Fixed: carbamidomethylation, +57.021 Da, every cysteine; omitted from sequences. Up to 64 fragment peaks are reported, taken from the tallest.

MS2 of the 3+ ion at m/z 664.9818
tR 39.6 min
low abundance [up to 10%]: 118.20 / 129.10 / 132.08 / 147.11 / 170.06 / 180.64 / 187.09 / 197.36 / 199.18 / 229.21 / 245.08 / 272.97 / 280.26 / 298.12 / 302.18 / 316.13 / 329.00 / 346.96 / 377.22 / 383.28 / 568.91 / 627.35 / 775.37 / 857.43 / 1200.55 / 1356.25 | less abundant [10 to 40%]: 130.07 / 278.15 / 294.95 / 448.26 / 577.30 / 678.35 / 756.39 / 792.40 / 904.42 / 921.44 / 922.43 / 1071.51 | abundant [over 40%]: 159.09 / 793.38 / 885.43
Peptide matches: {"LIRDEEEWEN[Deamidated]TEAVMK": 0.65, "LIRDEEEWENTEAVMK as its M+1 isotope": 0.30}
Deamidation and a 13C precursor both add about 1 Da.
Organism: Homo sapiens
Observed mass: 1991.924 Da
Peak identities, taking the likeliest candidate:
129.10	y1-H2O
147.11	y1
159.09	imm W
199.18	a2
245.08	int(DE)
278.15	y2
298.12	int(EW-H2O)
316.13	int(EW)
377.22	y3
383.28	b3
448.26	y4
577.30	y5
627.35	b5
678.35	y6
756.39	b6
775.37	y7-H2O
793.38	y7
857.43	a7
885.43	b7
904.42	y8-H2O
922.43	y8
1071.51	b8
1200.55	b9

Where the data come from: The sample analysed here came from Homo sapiens. Digestion protease: trypsin. The experiment used HCD for fragmentation.